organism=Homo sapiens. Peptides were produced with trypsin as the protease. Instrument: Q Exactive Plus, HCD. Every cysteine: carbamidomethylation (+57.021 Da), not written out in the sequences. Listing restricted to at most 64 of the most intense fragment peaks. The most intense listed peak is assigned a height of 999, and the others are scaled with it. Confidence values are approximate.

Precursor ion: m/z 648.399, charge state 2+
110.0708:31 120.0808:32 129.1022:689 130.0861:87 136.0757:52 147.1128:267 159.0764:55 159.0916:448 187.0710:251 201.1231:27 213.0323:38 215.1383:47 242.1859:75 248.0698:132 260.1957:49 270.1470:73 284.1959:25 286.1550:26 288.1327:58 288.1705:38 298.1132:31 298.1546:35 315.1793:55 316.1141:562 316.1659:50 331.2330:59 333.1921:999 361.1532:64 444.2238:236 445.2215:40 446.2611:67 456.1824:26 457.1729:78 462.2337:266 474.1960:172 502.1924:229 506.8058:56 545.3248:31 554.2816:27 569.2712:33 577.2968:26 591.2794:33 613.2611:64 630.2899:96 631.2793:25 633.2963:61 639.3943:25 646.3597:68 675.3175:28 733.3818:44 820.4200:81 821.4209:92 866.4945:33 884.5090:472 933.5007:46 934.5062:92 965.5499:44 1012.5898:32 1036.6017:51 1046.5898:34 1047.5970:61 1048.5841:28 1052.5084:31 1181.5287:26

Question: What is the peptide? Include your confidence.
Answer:
* LGLKPLEVN(deam)AIK, 99%

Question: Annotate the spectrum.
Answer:
  147.1128 y1
  260.1957 y2
  331.2330 y3
  446.2611 y4
  545.3248 y5
  884.5090 y8
  1012.5898 y9
  506.8058 y9++
  284.1959 b3
  965.5499 b9
  1036.6017 b10
  129.1022 y1-H2O
  130.0861 y1-NH3
  242.1859 y2-H2O
  866.4945 y8-H2O
  639.3943 prec-H2O++